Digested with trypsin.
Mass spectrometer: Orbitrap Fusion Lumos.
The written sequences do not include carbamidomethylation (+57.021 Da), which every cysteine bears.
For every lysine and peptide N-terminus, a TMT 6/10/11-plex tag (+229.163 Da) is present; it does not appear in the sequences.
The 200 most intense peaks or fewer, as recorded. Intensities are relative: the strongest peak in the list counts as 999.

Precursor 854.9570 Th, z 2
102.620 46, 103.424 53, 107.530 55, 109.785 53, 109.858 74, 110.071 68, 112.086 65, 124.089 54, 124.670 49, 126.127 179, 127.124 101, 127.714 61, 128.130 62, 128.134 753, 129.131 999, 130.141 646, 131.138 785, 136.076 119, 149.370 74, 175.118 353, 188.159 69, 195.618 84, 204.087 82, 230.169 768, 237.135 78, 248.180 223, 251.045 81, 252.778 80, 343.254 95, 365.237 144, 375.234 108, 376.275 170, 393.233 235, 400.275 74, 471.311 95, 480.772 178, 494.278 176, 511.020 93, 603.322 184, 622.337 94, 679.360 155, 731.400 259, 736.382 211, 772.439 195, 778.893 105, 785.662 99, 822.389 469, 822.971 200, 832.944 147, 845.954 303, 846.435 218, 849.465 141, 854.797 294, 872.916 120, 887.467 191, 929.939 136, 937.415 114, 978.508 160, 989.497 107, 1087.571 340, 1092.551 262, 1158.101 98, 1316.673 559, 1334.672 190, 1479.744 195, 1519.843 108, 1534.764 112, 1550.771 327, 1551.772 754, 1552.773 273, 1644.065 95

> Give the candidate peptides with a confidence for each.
{"YTQGGLENLELSR": "99%"}

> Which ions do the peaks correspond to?
immonium R-NH3 = 112.09, reporter ion = 126.13, reporter ion = 127.12, reporter ion = 128.13, reporter ion = 128.13, reporter ion = 129.13, reporter ion = 130.14, reporter ion = 131.14, immonium Y = 136.08, y1 = 175.12, tag ion = 230.17, a1 = 365.24, y3 = 375.23, b1 = 393.23, b2 = 494.28, b3 = 622.34, b4 = 679.36, y6 = 731.40, b5 = 736.38, precursor-H2O^2 = 845.95, precursor-NH3^2 = 846.44, b6 = 849.47, b7 = 978.51, y10 = 1087.57, b8 = 1092.55, y12 = 1316.67, b10 = 1334.67

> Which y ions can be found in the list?
y1, y3, y6, y10 and y12.

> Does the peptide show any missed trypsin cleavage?
There are none.

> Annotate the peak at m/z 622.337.
Ion b3 is the peak at m/z 622.337: the first 3 residues (YTQ), charge 1+.

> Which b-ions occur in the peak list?
b1, b2, b3, b4, b5, b6, b7, b8 and b10.